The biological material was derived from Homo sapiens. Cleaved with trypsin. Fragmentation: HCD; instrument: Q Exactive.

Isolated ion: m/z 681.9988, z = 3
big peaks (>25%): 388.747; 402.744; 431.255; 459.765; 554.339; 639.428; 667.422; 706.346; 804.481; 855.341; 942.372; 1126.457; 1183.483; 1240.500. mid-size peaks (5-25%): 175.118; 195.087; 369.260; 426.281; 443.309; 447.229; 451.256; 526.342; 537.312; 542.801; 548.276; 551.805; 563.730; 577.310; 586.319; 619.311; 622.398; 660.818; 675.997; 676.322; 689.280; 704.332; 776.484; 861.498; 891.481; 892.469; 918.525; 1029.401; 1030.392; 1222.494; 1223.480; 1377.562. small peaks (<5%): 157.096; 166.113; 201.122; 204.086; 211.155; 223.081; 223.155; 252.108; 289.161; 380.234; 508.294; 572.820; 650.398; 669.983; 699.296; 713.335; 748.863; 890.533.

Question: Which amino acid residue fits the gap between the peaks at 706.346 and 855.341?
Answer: The spacing comes out at 148.995. That corresponds to cysteine (C) with methylthio (MMTS) blocking, residue mass 148.997.

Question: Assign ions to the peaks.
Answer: {"y1 +R": 175.118, "y2 +N": 289.161, "y4 +GT": 447.229, "y5 +T": 548.276, "y6 +A": 619.311, "y7 +S": 706.346, "y8 +C(mmts)": 855.341, "y9 +S": 942.372, "y10 +S": 1029.401, "y11 +P": 1126.457, "y11++": 563.730, "y12 +G": 1183.483, "y13 +G": 1240.500, "y14 +H": 1377.562, "y14++": 689.280, "b3 +RVL": 369.260, "b4 +G": 426.281, "b5 +Q": 554.339, "b6 +L": 667.422, "b7 +H": 804.481, "b7++": 402.744, "b8 +G": 861.498, "b8++": 431.255, "b9 +G": 918.525, "b9++": 459.765, "b10++ +P": 508.294, "b11++ +S": 551.805, "b14++ +SC(mmts)S": 713.335, "b15++ +A": 748.863, "y13-H2O": 1222.494, "y13-NH3": 1223.480, "b5-NH3": 537.312, "b6-NH3": 650.398, "b9-NH3++": 451.256, "b11-H2O++": 542.801, "b12-H2O++": 586.319, "b13-H2O++": 660.818, "b14-H2O++": 704.332, "a5": 526.342, "a6": 639.428, "a7": 776.484, "a9": 890.533, "prec-H2O+++": 675.997, "prec-NH3+++": 676.322, "int. HG": 195.087, "int. HGG": 252.108}

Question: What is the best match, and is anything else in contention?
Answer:
#1 RVLGQLHGGPSSC(mmts)SATGTNR	99%

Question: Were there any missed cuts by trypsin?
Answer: No cut occurred after R1, so the count is 1.

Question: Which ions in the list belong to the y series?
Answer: y1, y2, y4, y5, y6, y7, y8, y9, y10, y11, y12, y13 and y14.